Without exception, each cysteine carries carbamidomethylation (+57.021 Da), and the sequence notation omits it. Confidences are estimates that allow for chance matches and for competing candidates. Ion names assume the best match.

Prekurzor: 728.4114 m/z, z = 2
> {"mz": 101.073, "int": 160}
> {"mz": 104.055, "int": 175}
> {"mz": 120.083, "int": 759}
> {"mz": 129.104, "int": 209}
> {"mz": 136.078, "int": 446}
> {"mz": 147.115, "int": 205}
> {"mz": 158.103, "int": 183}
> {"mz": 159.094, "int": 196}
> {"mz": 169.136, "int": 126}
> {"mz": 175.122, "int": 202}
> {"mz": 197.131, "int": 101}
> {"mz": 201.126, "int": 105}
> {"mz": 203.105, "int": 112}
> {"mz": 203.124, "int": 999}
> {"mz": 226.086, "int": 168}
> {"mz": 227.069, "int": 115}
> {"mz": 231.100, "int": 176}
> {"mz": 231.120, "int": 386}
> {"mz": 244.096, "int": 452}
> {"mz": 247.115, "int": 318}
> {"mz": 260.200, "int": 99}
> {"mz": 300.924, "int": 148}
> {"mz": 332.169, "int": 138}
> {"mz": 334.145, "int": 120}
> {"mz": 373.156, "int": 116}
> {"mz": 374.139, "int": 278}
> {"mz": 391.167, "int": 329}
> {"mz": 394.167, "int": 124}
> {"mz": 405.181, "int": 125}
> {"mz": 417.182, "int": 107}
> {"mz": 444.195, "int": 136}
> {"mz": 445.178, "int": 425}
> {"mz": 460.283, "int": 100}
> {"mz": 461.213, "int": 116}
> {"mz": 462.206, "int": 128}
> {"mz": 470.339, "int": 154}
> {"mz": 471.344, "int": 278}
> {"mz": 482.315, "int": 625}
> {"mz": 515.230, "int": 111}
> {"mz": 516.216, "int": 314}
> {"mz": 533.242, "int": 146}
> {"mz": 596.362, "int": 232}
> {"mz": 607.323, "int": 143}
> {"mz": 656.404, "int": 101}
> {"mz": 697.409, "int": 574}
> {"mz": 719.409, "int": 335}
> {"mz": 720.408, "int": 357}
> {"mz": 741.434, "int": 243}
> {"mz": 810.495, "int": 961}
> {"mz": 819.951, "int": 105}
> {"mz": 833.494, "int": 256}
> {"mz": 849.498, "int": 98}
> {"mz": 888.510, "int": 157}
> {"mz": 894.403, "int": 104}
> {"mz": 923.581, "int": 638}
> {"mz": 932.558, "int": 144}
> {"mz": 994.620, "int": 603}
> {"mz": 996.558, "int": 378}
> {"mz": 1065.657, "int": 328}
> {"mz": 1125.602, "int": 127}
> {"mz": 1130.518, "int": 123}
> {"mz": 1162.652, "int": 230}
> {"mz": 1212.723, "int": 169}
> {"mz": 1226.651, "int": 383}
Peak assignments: 175.12 [y(1)+]; 482.32 [y(4)+]; 596.36 [y(5)+]; 697.41 [y(6)+]; 810.50 [y(7)+]; 923.58 [y(8)+]; 994.62 [y(9)+]; 1065.66 [y(10)+]; 1212.72 [y(11)+]; 244.10 [b(2)+]; 391.17 [b(3)+]; 462.21 [b(4)+]; 533.24 [b(5)+]; 226.09 [b(2)-H2O+]; 227.07 [b(2)-NH3+]; 373.16 [b(3)-H2O+]; 374.14 [b(3)-NH3+]; 444.20 [b(4)-H2O+]; 445.18 [b(4)-NH3+]; 515.23 [b(5)-H2O+]; 516.22 [b(5)-NH3+]; 101.07 [a(1)+]; 719.41 [parent-H2O++]; 334.15 [DFA internal]; 405.18 [DFAA internal]; 120.08 [imm F]
Top candidate: QDFAAILTNPPIR
Certainty: 0.99
Mods: none; Chemical formula: C66H106N18O19; Monoisotopic mass: 1454.7882 Da; Error: +13.8 ppm; Intensity explained: 52%; Neutral mass: 1454.808 Da

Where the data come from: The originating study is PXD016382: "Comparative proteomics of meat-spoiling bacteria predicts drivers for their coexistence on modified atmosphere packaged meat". Sample details: material: bacterial cells; medium: meat simulation medium; time: exponential growth phase. Enzyme used for proteolysis: trypsin. Run on Q Exactive HF-X, fragmented with HCD.